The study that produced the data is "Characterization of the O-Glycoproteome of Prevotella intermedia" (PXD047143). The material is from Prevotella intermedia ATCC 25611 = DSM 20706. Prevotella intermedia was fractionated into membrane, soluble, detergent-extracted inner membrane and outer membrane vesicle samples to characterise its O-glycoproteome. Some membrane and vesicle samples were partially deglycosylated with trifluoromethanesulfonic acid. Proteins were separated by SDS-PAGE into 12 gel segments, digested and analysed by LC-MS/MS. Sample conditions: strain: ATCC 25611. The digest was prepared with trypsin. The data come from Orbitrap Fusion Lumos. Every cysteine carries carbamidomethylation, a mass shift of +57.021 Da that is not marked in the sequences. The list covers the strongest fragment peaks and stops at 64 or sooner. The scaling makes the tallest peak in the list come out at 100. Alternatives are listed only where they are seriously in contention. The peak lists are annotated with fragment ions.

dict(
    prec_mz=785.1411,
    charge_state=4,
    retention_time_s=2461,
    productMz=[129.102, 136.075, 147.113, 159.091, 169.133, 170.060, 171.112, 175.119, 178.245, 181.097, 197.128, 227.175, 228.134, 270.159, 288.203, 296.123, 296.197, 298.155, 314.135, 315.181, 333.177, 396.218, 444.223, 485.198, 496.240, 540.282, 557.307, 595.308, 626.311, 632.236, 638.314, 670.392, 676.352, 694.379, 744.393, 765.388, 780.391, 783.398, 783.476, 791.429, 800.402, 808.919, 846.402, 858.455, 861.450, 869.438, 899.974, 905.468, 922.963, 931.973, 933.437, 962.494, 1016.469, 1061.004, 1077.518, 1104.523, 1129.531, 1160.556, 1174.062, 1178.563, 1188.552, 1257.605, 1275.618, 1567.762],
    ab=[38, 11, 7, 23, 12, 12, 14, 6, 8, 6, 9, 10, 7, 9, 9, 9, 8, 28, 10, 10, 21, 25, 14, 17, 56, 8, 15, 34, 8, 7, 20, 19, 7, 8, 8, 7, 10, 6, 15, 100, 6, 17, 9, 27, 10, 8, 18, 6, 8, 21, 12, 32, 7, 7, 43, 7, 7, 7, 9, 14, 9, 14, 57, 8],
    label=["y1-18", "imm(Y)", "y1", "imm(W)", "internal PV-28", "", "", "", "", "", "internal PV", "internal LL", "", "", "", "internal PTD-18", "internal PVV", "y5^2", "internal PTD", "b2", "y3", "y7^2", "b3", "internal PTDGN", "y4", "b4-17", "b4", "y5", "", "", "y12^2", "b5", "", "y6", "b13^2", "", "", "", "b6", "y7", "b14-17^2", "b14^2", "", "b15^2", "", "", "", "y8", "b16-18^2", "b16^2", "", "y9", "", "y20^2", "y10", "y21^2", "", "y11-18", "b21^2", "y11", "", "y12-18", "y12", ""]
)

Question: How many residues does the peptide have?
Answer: 28 residues.

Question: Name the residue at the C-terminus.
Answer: K, that is, lysine.

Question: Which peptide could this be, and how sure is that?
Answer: WKELLLM[Oxidation]SGVDKAEVM[Oxidation]PTDGNPVVYGEK (99%)